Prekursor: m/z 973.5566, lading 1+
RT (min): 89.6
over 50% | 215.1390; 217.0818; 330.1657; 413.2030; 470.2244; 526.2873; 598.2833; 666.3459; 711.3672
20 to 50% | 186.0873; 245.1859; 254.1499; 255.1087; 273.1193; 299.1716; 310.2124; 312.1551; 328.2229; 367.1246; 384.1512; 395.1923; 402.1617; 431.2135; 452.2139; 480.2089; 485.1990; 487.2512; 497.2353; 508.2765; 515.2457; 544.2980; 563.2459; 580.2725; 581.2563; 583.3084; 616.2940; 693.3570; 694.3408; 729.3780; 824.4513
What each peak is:
| m/z | ion |
|---|---|
| 711.3672 | b7-H2O |
| 598.2833 | b6-H2O |
| 330.1657 | int. SEL |
| 310.2124 | int. LTL-H2O |
| 431.2135 | int. SELT |
| 186.0873 | b2 |
| 384.1512 | b4-H2O |
| 729.3780 | b7 |
| 616.2940 | b6 |
| 497.2353 | b5-H2O |
| 328.2229 | int. LTL |
| 515.2457 | b5 |
| 402.1617 | b4 |
| 273.1193 | b3 |
| 824.4513 | b8-H2O |
| 487.2512 | a5 |
| 312.1551 | int. SEL-H2O |
| 245.1859 | y2 |
Suggested sequence: GQSELTLLL (prob. 99%)
Matched intensity: 45% | Cleavages seen: 6 of 8 | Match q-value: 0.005 | Protein match: eIF5-mimic protein 2 (BZW1, Q7L1Q6) | Position in protein: 335-343 | Species: Homo sapiens | Measured neutral mass: 972.549 Da | Order not shown by the fragments: G1-Q2

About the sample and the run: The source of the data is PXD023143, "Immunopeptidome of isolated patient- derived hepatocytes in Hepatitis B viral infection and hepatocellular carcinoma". The sample derives from Homo sapiens. Experimental condition: extract: HLA-I bound peptides (immunoprecipitation). The peptides went into the measurement without being digested by a protease. Spectra were recorded on Orbitrap Fusion Lumos using HCD fragmentation.